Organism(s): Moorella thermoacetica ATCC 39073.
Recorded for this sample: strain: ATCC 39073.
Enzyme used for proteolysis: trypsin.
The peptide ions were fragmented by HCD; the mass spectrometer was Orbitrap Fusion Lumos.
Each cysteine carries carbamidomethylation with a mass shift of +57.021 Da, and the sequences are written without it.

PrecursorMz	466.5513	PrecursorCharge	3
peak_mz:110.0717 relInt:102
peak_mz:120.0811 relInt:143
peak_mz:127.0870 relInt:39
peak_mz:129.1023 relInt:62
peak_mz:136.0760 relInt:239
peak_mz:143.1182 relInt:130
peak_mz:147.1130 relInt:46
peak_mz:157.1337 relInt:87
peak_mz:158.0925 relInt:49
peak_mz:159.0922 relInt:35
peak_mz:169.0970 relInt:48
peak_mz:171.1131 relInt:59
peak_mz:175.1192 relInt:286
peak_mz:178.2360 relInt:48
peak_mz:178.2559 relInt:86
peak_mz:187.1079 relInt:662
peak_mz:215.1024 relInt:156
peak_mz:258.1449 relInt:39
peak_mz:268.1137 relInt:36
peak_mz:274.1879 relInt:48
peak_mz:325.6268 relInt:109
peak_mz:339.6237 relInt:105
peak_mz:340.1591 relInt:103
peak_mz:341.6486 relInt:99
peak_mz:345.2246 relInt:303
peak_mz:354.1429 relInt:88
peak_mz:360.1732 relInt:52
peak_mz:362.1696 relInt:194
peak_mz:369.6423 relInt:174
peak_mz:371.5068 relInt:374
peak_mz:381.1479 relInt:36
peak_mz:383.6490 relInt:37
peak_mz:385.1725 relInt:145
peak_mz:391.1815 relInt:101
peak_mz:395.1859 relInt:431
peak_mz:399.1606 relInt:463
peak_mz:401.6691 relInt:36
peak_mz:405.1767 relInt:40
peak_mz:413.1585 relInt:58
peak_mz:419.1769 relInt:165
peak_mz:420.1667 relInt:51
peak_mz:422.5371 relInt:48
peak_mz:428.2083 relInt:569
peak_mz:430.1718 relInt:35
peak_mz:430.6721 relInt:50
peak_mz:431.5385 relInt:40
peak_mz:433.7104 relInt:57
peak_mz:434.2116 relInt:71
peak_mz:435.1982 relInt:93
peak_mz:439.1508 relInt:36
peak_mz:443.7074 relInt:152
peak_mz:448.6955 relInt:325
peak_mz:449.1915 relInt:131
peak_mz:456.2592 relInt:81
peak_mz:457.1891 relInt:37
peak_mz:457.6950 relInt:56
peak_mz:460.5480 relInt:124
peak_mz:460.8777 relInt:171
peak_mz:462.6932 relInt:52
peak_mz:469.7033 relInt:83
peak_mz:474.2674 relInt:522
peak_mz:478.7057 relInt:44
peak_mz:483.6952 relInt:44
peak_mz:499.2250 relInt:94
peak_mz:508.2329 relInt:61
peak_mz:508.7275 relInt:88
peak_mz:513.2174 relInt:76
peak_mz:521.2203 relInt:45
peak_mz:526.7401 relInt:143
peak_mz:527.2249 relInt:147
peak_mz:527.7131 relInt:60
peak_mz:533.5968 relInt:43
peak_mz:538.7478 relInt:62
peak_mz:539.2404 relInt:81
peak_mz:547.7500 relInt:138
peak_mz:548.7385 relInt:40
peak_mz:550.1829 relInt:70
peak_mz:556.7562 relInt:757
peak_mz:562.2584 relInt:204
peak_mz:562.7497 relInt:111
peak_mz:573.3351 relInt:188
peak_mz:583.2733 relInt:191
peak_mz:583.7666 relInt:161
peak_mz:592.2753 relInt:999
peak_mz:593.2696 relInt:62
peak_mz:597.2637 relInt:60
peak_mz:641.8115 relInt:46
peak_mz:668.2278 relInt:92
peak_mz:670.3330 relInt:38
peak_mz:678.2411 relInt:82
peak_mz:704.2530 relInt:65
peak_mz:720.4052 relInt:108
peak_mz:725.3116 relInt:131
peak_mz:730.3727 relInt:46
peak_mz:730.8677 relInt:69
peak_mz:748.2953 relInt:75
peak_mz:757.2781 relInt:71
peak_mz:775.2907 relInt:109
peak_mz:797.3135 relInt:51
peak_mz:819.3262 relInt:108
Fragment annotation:
- y1, 175.1192
- y2, 274.1879
- y3, 345.2246
- y4, 474.2674
- y5, 573.3351
- y6, 720.4052
- y8^2, 508.2329
- y9^2, 556.7562
- y9^3, 371.5068
- y10^2, 592.2753
- y10^3, 395.1859
- y11^2, 641.8115
- y11^3, 428.2083
- b2, 215.1024
- b5, 550.1829
- b6, 678.2411
- y1-NH3, 158.0925
- y4-H2O, 456.2592
- y8-H2O^2, 499.2250
- y9-H2O^2, 547.7500
- y10-H2O^2, 583.2733
- y10-NH3^2, 583.7666
- a2, 187.1079
- a3, 258.1449
- p-H2O^3, 460.5480
- p-NH3^3, 460.8777
- internal-VA-CO, 143.1182
- internal-AP, 169.0970
- internal-VA, 171.1131
- imm F, 120.0811
Putative peptide: DVAPEQFVEAVR with a calcium ion in place of two protons (+37.947 Da); the site is not settled
Reliability: highly likely
Taxon: Moorella thermoacetica